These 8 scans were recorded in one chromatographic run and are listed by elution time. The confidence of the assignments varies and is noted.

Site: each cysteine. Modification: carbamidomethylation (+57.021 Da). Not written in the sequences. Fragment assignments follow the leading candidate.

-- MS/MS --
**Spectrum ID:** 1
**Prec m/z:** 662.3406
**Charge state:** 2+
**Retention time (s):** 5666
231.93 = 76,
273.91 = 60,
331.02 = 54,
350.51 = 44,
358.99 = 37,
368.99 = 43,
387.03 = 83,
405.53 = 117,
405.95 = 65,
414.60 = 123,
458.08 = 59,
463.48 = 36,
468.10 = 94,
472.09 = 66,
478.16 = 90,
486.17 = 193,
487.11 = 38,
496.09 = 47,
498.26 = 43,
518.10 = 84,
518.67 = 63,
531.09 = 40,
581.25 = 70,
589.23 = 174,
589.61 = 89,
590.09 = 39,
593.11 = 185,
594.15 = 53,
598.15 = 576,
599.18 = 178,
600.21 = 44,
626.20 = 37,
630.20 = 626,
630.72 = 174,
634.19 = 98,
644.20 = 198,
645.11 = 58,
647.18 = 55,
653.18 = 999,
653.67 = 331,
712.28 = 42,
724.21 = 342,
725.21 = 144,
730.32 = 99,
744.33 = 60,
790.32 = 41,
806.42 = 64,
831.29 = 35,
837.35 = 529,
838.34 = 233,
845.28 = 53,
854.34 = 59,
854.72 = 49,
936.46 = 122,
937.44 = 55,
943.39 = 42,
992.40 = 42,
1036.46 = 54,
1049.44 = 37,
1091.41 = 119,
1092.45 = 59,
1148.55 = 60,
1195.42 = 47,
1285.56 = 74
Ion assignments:
231.93	y(2)
273.91	b(3)
331.02	y(3)
358.99	a(4)
368.99	b(4)-H2O
387.03	b(4)
458.08	a(5)
468.10	b(5)-H2O
478.16	y(4)
486.17	b(5)
487.11	b(5) 13C
581.25	b(6)-H2O
593.11	y(5)
594.15	y(5) 13C
653.18	precursor-H2O++
653.67	precursor-NH3++
712.28	b(7)-H2O
724.21	y(6)
725.21	y(6) 13C
730.32	b(7)
837.35	y(7)
838.34	y(7) 13C
845.28	b(8)
936.46	y(8)
937.44	y(8) 13C
992.40	b(9)
1049.44	y(9)
1091.41	b(10)
1092.45	b(10) 13C
1148.55	b(11)
Potential peptides: {"SADLVLMDFVGR with an M+1 precursor": 0.99}

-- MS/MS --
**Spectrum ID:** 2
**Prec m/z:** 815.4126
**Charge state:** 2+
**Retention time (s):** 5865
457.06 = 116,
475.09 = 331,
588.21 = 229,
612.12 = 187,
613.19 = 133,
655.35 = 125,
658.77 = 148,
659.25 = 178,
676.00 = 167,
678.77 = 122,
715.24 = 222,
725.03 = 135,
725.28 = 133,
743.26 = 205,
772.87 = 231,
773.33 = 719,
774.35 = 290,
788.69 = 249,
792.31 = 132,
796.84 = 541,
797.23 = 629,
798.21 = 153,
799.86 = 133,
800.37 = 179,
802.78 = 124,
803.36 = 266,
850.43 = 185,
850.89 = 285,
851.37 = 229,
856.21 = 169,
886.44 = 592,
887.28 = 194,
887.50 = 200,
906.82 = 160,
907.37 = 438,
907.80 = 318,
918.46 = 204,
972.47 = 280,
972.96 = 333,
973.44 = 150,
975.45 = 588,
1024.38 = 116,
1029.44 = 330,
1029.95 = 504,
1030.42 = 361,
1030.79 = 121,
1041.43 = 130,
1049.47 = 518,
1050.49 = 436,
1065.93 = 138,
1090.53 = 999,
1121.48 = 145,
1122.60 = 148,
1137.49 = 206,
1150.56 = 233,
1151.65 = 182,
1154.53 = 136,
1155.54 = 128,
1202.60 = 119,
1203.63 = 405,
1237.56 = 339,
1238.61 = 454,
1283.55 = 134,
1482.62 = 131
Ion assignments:
475.09	y(4)
588.21	y(5)
659.25	y(6)
676.00	y(12)++
715.24	a(6)
725.28	b(6)-H2O
743.26	b(6)
773.33	y(7)
774.35	y(7) 13C
856.21	b(7)
886.44	y(8)
887.28	y(8) 13C
1024.38	b(9)-NH3
1041.43	b(9)
1049.47	y(9)
1050.49	y(9) 13C
1137.49	b(10)-NH3
1150.56	y(10)
1151.65	y(10) 13C
1154.53	b(10)
1237.56	y(11)
1283.55	b(11)
1482.62	b(13)
Potential peptides: {"YDISTYLNALEQAK with an M+1 precursor": 0.99}

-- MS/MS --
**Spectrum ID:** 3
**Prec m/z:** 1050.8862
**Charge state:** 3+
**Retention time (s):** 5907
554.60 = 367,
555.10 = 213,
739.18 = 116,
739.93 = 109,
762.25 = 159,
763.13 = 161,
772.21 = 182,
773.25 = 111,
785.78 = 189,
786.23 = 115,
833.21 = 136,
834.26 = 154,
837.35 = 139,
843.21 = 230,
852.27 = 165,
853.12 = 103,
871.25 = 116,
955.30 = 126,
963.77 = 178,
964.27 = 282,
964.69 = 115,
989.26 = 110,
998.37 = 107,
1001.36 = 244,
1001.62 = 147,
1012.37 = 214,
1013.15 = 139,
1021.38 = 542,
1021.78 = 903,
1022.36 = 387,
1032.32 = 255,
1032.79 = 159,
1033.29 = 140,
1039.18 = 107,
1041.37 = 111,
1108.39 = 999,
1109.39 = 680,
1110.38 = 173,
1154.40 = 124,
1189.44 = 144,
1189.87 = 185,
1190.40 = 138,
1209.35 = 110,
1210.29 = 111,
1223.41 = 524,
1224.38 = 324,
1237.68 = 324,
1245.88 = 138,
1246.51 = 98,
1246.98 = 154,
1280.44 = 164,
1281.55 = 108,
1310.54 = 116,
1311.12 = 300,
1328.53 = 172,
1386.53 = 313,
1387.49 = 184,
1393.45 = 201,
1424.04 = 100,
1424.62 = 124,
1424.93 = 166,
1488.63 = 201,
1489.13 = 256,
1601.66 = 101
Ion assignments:
554.60	y(10)++
739.18	b(15)++
762.25	b(8)
772.21	y(6)
773.25	y(6) 13C
833.21	b(9)
843.21	y(7)
964.27	b(19)++
1012.37	b(20)-H2O++
1021.78	b(20)++
1108.39	y(10)
1109.39	y(10) 13C
1154.40	b(23)++
1189.44	b(24)++
1223.41	y(11)
1224.38	y(11) 13C
1245.88	b(25)++
1311.12	b(26)++
1386.53	y(12)
1387.49	y(12) 13C
1424.04	b(28)++
1601.66	y(14)
Potential peptides: {"GLGHNAVIAPYASLLASQYDPPAALENLQR with an M+1 precursor": 0.90, "GLGHN(deam)AVIAPYASLLASQYDPPAALENLQR": 0.05}

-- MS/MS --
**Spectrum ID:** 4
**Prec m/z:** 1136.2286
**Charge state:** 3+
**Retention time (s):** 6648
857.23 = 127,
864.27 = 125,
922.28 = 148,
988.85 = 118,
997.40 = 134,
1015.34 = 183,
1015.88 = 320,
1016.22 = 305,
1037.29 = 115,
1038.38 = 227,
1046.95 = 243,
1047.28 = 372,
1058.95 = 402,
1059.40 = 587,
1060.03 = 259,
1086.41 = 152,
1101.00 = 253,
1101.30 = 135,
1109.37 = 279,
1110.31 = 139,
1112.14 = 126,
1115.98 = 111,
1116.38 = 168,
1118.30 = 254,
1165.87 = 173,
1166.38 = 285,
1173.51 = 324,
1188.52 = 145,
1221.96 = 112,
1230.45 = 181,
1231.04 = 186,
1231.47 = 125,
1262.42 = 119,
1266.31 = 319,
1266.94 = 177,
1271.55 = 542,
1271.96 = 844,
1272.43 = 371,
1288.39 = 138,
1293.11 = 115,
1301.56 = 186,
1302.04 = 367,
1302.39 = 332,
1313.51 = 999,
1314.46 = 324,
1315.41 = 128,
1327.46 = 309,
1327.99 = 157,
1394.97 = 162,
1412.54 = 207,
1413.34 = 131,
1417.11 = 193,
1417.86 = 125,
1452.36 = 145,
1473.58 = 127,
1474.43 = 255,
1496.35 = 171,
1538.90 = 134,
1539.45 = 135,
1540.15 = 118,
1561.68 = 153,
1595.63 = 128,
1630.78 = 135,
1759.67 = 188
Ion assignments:
864.27	b(7)
922.28	y(8)
997.40	b(17)++ or y(17)++
1037.29	y(9)
1047.28	b(18)++
1109.37	y(19)++
1166.38	y(10)
1173.51	y(20)++
1188.52	b(10)
1271.96	y(22)++
1313.51	y(11)
1314.46	y(11) 13C
1412.54	y(12)
1413.34	y(12) 13C
1417.11	y(24)++
1473.58	b(25)++
1496.35	y(26)++
Potential peptides: {"IDWSAYQPVKPQFFGTQVFEDYDLAELAK with an M+1 precursor": 0.99}

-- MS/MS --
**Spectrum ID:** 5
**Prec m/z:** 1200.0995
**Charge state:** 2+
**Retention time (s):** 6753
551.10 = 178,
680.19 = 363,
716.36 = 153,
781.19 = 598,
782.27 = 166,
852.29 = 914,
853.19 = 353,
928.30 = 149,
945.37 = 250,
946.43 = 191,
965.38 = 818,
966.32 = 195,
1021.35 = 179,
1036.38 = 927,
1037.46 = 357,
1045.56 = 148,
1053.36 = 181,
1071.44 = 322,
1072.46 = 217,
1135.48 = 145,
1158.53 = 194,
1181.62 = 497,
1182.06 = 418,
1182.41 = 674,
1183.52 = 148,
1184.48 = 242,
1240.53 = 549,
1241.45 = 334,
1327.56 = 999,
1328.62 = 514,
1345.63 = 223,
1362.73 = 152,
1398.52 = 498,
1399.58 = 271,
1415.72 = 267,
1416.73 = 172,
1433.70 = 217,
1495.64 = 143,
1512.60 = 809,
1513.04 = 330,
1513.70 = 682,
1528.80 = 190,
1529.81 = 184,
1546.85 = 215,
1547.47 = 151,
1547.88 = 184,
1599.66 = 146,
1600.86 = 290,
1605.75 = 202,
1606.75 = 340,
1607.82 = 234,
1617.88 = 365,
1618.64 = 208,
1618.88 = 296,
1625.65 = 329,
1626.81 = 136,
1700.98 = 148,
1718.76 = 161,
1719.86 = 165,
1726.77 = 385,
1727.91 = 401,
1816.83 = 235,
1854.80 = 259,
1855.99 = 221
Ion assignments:
551.10	y(4)
680.19	y(5)
781.19	y(6)
782.27	y(6) 13C
852.29	y(7)
853.19	y(7) 13C
965.38	y(8)
966.32	y(8) 13C
1036.38	y(9)
1037.46	y(9) 13C
1053.36	b(10)-H2O
1071.44	b(10)
1072.46	b(10) 13C
1158.53	b(11)
1183.52	y(10)
1240.53	y(11)
1241.45	y(11) 13C
1327.56	y(12)
1328.62	y(12) 13C
1345.63	b(13)-NH3
1362.73	b(13)
1398.52	y(13)
1399.58	y(13) 13C
1433.70	b(14)
1495.64	y(14)-NH3
1512.60	y(14)
1528.80	b(15)-H2O
1529.81	b(15)-H2O 13C
1546.85	b(15)
1599.66	b(16)-H2O
1617.88	b(16)
1625.65	y(15)
1626.81	y(15) 13C
1718.76	b(17)
1719.86	b(17) 13C
1726.77	y(16)
1727.91	y(16) 13C
1854.80	y(17)
1855.99	y(17) 13C
Potential peptides: {"TDTLLQTLNASGFALATEFDNR with an M+1 precursor": 0.99}

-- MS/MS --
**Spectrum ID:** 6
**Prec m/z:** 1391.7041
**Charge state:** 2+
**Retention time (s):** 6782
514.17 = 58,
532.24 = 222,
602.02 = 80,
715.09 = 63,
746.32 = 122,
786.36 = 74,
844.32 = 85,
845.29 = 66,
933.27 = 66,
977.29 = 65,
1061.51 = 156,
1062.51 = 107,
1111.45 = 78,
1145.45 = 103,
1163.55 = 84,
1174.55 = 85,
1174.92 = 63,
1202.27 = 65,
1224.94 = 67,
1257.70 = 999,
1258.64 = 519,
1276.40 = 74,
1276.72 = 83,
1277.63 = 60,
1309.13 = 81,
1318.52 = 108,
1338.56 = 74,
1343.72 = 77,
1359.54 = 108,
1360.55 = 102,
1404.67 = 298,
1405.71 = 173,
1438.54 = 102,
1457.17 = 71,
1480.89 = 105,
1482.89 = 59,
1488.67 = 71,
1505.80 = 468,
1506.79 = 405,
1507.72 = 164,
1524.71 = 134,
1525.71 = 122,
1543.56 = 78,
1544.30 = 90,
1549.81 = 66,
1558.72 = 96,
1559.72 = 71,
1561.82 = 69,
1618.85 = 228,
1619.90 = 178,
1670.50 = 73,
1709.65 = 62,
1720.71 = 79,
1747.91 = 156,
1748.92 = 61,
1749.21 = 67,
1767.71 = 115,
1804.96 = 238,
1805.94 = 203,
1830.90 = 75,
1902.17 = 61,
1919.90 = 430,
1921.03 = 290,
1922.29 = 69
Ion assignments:
514.17	y(5)-H2O
532.24	y(5)
746.32	y(7)
844.32	b(8)-H2O
977.29	b(9)
1061.51	y(10)
1062.51	y(10) 13C
1145.45	b(11)-H2O
1163.55	b(11)
1174.55	y(21)++
1257.70	y(12)
1258.64	y(12) 13C
1276.72	y(23)++ or b(12)
1359.54	b(13)-H2O
1404.67	y(13)
1405.71	y(13) 13C
1488.67	y(14)-NH3
1505.80	y(14)
1506.79	y(14) 13C
1524.71	b(14)
1525.71	b(14) 13C
1618.85	y(15)
1619.90	y(15) 13C
1720.71	b(16)
1747.91	y(16)
1748.92	y(16) 13C
1804.96	y(17)
1805.94	y(17) 13C
1919.90	y(18)
1921.03	y(18) 13C
Potential peptides: {"GATGFWIEN(deam)GELTFPVSEVTIASNLK with an M+1 precursor": 0.90}

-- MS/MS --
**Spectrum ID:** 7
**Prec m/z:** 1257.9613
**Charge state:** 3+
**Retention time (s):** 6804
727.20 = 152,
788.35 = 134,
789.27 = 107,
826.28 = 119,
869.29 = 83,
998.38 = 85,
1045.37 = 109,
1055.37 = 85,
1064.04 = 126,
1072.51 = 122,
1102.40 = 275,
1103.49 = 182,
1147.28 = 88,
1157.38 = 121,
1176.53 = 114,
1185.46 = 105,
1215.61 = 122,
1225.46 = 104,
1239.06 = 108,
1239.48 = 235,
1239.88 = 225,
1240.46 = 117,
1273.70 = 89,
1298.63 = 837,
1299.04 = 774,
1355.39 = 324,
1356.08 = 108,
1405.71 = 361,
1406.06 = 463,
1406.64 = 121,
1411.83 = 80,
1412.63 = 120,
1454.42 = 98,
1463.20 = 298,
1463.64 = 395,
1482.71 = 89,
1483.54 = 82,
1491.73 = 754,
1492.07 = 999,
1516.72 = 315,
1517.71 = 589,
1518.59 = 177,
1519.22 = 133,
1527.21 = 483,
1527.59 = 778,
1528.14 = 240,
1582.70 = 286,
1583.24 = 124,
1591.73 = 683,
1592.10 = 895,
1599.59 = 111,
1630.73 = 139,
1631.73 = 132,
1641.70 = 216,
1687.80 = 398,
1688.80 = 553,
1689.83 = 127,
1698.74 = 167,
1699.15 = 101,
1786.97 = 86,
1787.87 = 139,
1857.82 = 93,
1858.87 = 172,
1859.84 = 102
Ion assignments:
1064.04	y(17)++
1072.51	y(9)
1185.46	y(10)
1298.63	y(22)++
1355.39	y(23)++
1406.06	y(24)++
1463.64	y(25)++
1492.07	y(26)++
1527.59	y(27)++
1582.70	y(13)-NH3 or y(28)-H2O++
1592.10	y(28)++
1599.59	y(13)
1641.70	y(29)++
1698.74	y(30)++
Potential peptides: {"TTATDVEAGDTITPAAEWLLDNHYIVEEAIQEVR with an M+1 precursor": 0.90}

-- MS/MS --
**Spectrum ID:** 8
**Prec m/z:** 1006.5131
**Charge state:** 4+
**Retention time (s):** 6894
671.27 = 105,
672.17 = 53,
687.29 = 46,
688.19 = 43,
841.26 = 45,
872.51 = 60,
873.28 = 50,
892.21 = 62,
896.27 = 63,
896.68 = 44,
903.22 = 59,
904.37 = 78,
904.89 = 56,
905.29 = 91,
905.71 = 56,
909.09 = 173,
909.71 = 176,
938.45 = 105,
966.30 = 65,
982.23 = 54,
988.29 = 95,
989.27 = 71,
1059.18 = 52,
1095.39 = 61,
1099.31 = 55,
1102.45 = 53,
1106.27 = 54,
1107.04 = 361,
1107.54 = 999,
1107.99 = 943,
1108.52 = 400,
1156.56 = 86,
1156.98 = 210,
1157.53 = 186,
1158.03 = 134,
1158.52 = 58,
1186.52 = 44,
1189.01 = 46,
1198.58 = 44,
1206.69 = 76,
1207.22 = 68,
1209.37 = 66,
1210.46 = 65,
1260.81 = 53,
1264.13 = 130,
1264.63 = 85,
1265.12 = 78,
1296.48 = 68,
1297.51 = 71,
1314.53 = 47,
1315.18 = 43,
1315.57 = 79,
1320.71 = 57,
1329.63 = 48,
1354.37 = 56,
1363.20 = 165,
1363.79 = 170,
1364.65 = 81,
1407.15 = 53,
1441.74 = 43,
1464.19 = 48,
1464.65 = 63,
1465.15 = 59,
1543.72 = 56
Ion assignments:
671.27	y(6)
672.17	y(6) 13C
687.29	b(6)
909.71	y(17)++
938.45	y(27)+++
1059.18	y(20)++
1107.54	y(21)++
1156.98	y(22)++
1186.52	y(11)
1206.69	y(23)++
1264.13	y(24)++
1363.20	y(26)++
Potential peptides: {"LKDCGIYMLDSPTDVVPSVLAYLGLNPN(deam)STDPADLKK with an M+2 precursor": 0.70, "LKDCGIYMLDSPTDVVPSVLAYLGLN(deam)PNSTDPADLKK with an M+2 precursor": 0.20}

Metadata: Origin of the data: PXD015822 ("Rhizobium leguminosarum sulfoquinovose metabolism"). Material from Rhizobium cf. leguminosarum was analysed. The study examines how Rhizobium leguminosarum metabolises sulfoquinovose by comparing whole-cell proteomes of cultures grown with and without sulfoquinovose. Five biological replicates per growth condition were analysed by label-free quantification. Sample conditions: material: whole cell lysate; treatment: sulfoquinovose. The sample was digested using trypsin. Spectra were acquired by CID fragmentation; the instrument was LTQ Orbitrap Elite. Expect fragment mass errors of up to 0.5 m/z.